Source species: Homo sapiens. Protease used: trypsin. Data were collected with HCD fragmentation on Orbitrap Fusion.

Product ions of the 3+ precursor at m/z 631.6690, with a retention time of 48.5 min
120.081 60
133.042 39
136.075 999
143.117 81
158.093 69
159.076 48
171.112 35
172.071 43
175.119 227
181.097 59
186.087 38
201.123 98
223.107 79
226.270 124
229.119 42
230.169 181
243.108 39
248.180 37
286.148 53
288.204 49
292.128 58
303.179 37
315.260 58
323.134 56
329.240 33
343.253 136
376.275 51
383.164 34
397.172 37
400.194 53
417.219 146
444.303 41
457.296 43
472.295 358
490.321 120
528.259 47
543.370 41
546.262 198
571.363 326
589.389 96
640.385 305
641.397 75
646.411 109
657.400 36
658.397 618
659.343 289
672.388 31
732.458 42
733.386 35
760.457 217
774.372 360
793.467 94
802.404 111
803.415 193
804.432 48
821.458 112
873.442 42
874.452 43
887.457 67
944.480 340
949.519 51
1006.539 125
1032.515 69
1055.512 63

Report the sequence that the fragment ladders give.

The precursor, m/z 631.6690 with charge state 3+, has neutral mass 1891.985 Da.

y ions: C-terminus first, starting mass water plus a proton (19.018):
y1 175.119: +156.101 = R
y2 303.179: +128.060 = Q
y3 417.219: +114.040 = N
y4 546.262: +129.043 = E
y5 659.343: +113.081 = L/I
y6 774.372: +115.029 = D
y7 887.457: +113.085 = L/I
y8 944.480: +57.023 = G
End of the y ladder to MH+: 948.51 = an unassigned stretch

For the b series, read from the N-terminus and start from a proton (1.007):
b1 343.253: +342.246 = L/I with the terminal +229.16
b2 472.295: +129.042 = E
b3 571.363: +99.068 = V
b4 658.397: +87.034 = S
b5 821.458: +163.061 = Y
b6 949.519: +128.061 = Q
b7 1006.539: +57.020 = G

The peptide assignment is [+229.1629]-LEVSYQGLDIENQR, for which the calculated mass is 1891.984 Da. The masses do not tell L from I, so that choice is not read from the ladders.

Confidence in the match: near certain, 99%
Assignments: 136.075 -> imm Y; 143.117 -> internal GL-28; 158.093 -> y1-17; 171.112 -> internal GL; 175.119 -> y1; 186.087 -> internal QG; 201.123 -> internal EV-28; 229.119 -> internal EV; 230.169 -> tag ion; 243.108 -> internal NQ; 286.148 -> y2-17; 292.128 -> internal YQ; 303.179 -> y2; 315.260 -> a1; 343.253 -> b1; 400.194 -> y3-17; 417.219 -> y3; 444.303 -> a2; 472.295 -> b2; 543.370 -> a3; 546.262 -> y4; 571.363 -> b3; 640.385 -> b4-18; 658.397 -> b4; 659.343 -> y5; 774.372 -> y6; 793.467 -> a5; 821.458 -> b5; 887.457 -> y7; 944.480 -> y8; 949.519 -> b6; 1006.539 -> b7; 1055.512 -> y9-17